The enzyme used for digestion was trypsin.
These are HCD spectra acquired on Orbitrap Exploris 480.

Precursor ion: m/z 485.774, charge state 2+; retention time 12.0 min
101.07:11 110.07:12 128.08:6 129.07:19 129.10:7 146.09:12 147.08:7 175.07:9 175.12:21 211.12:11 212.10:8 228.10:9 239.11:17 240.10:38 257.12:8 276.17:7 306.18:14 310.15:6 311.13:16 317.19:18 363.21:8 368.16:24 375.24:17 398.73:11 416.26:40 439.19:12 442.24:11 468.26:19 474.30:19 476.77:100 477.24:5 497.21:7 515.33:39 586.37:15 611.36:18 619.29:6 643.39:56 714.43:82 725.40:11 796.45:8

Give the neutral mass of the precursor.
Multiplying (m/z − 1.00728) by 2 gives a neutral mass of 969.533 Da.

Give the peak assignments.
175.12 is y1+, 317.19 is y3+, 416.26 is y4+, 515.33 is y5+, 586.37 is y6+, 643.39 is y7+, 714.43 is y8+, 257.12 is b2+, 239.11 is b2-H2O+, 240.10 is b2-NH3+, 310.15 is b3-H2O+, 311.13 is b3-NH3+, 368.16 is b4-NH3+, 439.19 is b5-NH3+, 101.07 is a1+, 476.77 is parent-H2O++, 129.07 is int(AG)

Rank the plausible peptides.
QQAGAVVAAR - very high